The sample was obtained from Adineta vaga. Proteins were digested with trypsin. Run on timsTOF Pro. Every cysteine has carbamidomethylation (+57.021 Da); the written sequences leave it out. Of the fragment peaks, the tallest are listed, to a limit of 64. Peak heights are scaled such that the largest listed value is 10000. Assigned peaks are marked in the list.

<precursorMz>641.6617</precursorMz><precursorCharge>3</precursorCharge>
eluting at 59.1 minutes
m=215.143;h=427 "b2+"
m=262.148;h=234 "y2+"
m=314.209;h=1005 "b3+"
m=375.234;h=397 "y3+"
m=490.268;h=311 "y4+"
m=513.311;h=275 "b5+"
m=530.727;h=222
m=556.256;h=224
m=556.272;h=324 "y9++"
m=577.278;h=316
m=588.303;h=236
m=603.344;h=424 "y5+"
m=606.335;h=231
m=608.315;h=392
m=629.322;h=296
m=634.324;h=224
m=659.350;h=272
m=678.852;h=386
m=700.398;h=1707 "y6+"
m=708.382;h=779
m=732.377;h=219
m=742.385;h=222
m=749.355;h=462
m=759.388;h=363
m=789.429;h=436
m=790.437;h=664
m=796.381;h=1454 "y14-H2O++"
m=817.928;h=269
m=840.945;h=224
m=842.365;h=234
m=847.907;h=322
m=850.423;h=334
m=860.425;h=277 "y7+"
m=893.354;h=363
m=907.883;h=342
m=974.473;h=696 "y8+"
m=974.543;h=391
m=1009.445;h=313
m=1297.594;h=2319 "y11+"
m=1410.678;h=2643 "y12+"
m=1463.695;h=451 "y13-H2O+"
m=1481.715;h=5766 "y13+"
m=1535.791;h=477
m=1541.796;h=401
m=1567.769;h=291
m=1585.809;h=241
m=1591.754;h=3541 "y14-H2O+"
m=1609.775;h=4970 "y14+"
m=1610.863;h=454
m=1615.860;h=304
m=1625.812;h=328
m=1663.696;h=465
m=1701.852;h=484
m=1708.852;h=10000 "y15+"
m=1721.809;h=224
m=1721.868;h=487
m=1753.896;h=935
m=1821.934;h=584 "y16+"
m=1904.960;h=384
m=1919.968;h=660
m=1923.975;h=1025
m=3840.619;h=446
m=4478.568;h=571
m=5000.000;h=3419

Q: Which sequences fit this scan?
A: TLVQALADHNCPIDLSR [very high, 99%]

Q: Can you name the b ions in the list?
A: b2, b3 and b5.